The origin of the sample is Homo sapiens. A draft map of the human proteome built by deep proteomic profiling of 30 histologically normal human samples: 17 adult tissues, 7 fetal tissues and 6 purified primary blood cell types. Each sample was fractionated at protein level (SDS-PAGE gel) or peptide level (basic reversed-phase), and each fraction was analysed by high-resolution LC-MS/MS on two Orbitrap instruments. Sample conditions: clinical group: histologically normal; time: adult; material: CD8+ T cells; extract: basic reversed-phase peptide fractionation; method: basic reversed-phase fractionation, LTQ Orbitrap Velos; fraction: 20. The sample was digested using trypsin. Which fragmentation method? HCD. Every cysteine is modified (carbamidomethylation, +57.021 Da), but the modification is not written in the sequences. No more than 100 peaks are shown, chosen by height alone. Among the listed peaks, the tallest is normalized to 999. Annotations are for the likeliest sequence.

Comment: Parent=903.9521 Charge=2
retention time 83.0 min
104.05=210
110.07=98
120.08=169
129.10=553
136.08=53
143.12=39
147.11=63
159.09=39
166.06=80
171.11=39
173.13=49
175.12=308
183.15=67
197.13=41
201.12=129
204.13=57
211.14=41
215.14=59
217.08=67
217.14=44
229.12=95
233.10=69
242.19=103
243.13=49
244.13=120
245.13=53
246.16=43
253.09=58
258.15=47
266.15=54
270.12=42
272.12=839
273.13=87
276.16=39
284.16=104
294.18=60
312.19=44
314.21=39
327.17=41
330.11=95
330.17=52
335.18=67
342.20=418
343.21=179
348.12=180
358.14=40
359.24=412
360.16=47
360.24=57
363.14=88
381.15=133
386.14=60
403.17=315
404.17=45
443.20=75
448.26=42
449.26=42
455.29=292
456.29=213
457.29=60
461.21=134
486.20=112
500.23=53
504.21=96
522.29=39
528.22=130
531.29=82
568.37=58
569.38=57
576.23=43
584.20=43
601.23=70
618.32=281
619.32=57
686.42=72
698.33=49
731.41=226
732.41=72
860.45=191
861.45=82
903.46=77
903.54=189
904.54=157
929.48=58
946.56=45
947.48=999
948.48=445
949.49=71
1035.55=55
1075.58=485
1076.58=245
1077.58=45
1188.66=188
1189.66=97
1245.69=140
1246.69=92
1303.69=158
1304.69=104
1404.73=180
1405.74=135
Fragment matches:
175.12	y1 +R
246.16	y2 +A
359.24	y3 +L
531.29	y5 +GD
618.32	y6 +S
731.41	y7 +I
860.45	y8 +E
947.48	y9 +S
1075.58	y10 +K
1188.66	y11 +L
1303.69	y12 +D
1404.73	y13 +T
272.12	b2 +(+43.01)-DL
403.17	b3 +M
504.21	b4 +T
929.48	y9-H2O
486.20	b4-H2O
601.23	b5-H2O
244.13	a2
173.13	IS-CO internal
201.12	IS internal
215.14	EI-CO internal
217.08	TD internal
217.14	LM-CO internal
229.12	DL internal
233.10	MT internal
242.19	LK internal
243.13	EI internal
245.13	LM internal
258.15	ISG internal
330.11	MTD-H2O internal
330.17	TDL internal
348.12	MTD internal
461.21	LMTD internal
104.05	immonium M
273.13	b2 isotope
360.24	y3 isotope
404.17	b3 isotope
619.32	y6 isotope
732.41	y7 isotope
861.45	y8 isotope
948.48	y9 isotope
949.49	y9 2nd isotope
1076.58	y10 isotope
1077.58	y10 2nd isotope
1189.66	y11 isotope
1304.69	y12 isotope
1405.74	y13 isotope
Best match: (+43.01)-DLMTDLKSEISGDLAR
ID confidence: confident, 99%
Elemental formula: C74H127N21O29S
Theoretical neutral mass: 1805.8829 Da
Precursor error: +3.7 ppm
Bonds covered: 13 of 15
Protein: Annexin A6 (ANXA6, P08133)
Protein positions: 412-427
Taxon: Homo sapiens
Order taken from the database: D1-L2, G12-D13